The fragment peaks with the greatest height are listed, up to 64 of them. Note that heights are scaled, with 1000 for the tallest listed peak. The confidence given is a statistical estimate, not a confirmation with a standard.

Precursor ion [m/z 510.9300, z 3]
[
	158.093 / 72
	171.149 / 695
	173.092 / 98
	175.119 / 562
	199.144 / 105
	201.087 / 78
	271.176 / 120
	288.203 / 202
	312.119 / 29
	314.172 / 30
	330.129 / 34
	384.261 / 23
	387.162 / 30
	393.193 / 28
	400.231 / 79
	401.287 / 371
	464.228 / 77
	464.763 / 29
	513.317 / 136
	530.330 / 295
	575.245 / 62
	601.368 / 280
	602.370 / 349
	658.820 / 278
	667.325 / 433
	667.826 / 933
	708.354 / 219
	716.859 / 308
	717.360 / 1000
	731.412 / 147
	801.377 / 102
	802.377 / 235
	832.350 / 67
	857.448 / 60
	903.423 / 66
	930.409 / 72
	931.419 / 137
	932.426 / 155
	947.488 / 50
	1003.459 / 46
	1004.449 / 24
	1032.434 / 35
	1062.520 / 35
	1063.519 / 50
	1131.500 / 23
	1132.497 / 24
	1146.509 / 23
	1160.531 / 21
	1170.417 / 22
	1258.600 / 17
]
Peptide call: VVDRDSEEAEIIR
Certainty: 0.99
PTMs: none | Mass error: -0.2 ppm | Source protein: Poly [ADP-ribose] polymerase 1 (PARP1, P09874) | Precursor neutral mass: 1529.768 Da | Stretches of unproven order: R4-E7
Interpreted peaks: 158.093 [y1-17], 171.149 [a2], 175.119 [y1], 199.144 [b2], 271.176 [y2-17], 288.203 [y2], 312.119 [int(EEA-18)], 314.172 [b3], 330.129 [int(EEA)], 384.261 [y3-17], 387.162 [int(DRD)], 401.287 [y3], 530.330 [y4], 601.368 [y5], 801.377 [b7], 930.409 [b8]

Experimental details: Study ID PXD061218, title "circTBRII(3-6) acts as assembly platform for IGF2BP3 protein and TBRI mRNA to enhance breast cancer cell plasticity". The material is from Homo sapiens. Recorded for this sample: strain: MDA-MB-231; material: cell lysate; extract: RNA pull-down with biotinylated antisense probe, on-bead tryptic digest. Enzymatic digestion was performed using trypsin. Peptides were fragmented with HCD and the spectra were recorded on Orbitrap Exploris 480.